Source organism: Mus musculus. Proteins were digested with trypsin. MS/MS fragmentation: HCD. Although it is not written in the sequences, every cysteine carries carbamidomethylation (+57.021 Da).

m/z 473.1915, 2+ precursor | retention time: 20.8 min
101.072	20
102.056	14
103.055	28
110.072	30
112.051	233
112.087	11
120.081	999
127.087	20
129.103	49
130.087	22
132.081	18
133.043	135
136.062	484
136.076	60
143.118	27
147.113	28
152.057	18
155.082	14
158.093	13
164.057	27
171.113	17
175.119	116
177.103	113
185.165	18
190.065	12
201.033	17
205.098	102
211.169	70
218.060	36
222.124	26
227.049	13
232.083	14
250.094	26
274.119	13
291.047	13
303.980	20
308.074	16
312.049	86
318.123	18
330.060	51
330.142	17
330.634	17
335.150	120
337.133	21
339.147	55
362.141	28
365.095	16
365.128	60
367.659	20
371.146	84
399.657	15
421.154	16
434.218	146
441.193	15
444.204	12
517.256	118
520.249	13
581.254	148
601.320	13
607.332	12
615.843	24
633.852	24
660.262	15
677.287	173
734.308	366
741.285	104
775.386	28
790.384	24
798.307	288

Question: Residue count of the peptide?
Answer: Number of residues: 7.

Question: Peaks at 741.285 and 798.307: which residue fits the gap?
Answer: The interval measures 57.022 and matches glycine (G), residue mass 57.021.

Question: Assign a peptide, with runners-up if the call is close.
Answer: FGCM[Oxidation]VCR
Match probability: 99%

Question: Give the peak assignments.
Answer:
175.119 y1
335.150 y2
434.218 y3
581.254 y4
741.285 y5
371.146 y5^2
798.307 y6
399.657 y6^2
205.098 b2
365.128 b3
158.093 y1-NH3
318.123 y2-NH3
517.256 y4-CH4SO
677.287 y5-CH4SO
339.147 y5-CH4SO^2
734.308 y6-CH4SO
367.659 y6-CH4SO^2
177.103 a2
337.133 a3
441.193 prec-CH4SO^2
190.065 int GC-CO
218.060 int GC
308.074 int CM[Oxidation]
365.095 int GCM[Oxidation]
112.087 Imm-R-NH3
120.081 Imm-F
133.043 Imm-C(cam)

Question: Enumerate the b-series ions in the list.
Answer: b2 and b3.